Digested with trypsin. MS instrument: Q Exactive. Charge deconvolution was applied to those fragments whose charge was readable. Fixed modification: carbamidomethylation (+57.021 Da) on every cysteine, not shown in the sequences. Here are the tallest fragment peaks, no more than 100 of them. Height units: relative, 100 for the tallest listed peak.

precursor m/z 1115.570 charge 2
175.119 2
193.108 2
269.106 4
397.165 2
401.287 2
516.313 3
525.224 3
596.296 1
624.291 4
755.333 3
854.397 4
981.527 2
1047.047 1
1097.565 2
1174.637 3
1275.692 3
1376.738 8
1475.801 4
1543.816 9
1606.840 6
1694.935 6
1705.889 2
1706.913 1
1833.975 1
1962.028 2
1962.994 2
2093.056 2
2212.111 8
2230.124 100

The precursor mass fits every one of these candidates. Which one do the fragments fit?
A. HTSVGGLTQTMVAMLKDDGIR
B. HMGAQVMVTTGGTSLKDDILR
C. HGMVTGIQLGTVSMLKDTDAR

B, i.e. HMGAQVMVTTGGTSLKDDILR. Tally of matched b and y ions: 3 for A, 19 for B and 3 for C.

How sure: near certain, 99%
Peak identities:
2230.124	prec
1376.738	y13
1606.840	y15
854.397	b8
1475.801	y14
624.291	b6
269.106	b2
755.333	b7
525.224	b5
516.313	y4
1275.692	y12
1174.637	y11
397.165	b4
981.527	y19²⁺
401.287	y3
1962.028	y19
2093.056	y20
175.119	y1
1833.975	y17
596.296	a6
1047.047	y20²⁺